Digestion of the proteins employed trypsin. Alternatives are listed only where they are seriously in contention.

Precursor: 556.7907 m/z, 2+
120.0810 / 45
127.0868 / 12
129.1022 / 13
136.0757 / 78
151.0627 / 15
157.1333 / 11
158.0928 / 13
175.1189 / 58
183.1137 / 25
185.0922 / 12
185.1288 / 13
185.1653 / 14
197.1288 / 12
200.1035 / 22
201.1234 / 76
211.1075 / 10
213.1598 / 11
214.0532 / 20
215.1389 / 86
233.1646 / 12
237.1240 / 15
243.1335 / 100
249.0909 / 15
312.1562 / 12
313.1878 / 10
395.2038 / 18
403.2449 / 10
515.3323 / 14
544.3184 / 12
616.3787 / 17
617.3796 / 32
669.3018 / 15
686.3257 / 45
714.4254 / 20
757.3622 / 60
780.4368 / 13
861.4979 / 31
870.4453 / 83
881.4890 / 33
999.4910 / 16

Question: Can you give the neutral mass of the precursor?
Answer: Applying (m/z − 1.00728) × 2 yields 1111.567 Da.

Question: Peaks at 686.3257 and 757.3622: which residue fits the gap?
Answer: Taking the difference yields 71.0365, in agreement with alanine (A), residue mass 71.0371.

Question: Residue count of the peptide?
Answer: The peptide is 9 residues long.

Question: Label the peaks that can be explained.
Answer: y1 +R (175.1189) | y3 +YG (395.2038) | y5 +QY (686.3257) | y6 +A (757.3622) | y7 +L (870.4453) | y8 +E (999.4910) | b2 +LE (243.1335) | y1-17 (158.0928) | y5-17 (669.3018) | a2 (215.1389) | internal-LA-28 (157.1333) | internal-LA (185.1288) | internal-AQ (200.1035) | internal-LAQ (313.1878) | imm Y (136.0757)

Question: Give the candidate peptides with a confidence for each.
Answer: LELAQYYGR
Match confidence: high, 99%

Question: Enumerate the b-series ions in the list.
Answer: b2.

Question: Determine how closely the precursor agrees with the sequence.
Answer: The m/z should be 556.7904 in theory, so the error is +0.6 ppm.

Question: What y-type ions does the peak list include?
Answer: y1, y3, y5, y6, y7 and y8.